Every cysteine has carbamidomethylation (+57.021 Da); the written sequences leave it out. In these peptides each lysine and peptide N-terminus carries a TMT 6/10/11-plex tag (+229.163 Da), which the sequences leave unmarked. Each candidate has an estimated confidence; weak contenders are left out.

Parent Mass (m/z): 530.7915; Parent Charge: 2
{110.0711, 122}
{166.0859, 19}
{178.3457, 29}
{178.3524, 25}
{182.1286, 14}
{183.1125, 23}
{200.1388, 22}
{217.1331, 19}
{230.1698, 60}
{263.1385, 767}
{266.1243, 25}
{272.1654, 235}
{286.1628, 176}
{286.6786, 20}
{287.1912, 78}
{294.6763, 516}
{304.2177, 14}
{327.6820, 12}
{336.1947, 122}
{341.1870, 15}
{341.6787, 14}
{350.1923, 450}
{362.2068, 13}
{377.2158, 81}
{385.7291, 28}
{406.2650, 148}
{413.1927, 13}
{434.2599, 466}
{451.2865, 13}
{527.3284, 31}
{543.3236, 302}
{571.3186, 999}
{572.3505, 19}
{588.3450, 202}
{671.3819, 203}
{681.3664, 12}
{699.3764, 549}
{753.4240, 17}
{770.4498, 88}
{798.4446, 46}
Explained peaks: immonium H = 110.07, y1 = 166.09, intact tag = 230.17, y2 = 263.14, internal-HQ = 266.12, b1 = 287.19, b4-H2O²⁺ = 341.19, b4-NH3²⁺ = 341.68, b4²⁺ = 350.19, y3 = 362.21, a2 = 406.27, internal-FHQ = 413.19, b2 = 434.26, a3 = 543.32, b3 = 571.32, a4 = 671.38, b4-H2O = 681.37, b4 = 699.38, a5 = 770.45, b5 = 798.44
Assignment: GFHQVPF (confidence 0.98)
Modifications: only the fixed ones
Molecular formula: C49[13C]4H74N11[15N]O11
Theoretical neutral mass: 1059.5705 Da
Mass error: -1.9 ppm
Backbone bonds with an ion: 6 of 6
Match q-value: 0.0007
Observed mass: 1059.568 Da
Order not fixed by the main ion series: none

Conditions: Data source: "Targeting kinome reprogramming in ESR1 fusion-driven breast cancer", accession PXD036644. Organisms in this study: Homo sapiens and Mus musculus. Recorded for this sample: material: patient-derived xenograft tumor; clinical group: ER-positive breast cancer; fraction: 05. Proteolysis was carried out with trypsin. These are HCD spectra acquired on LTQ Orbitrap.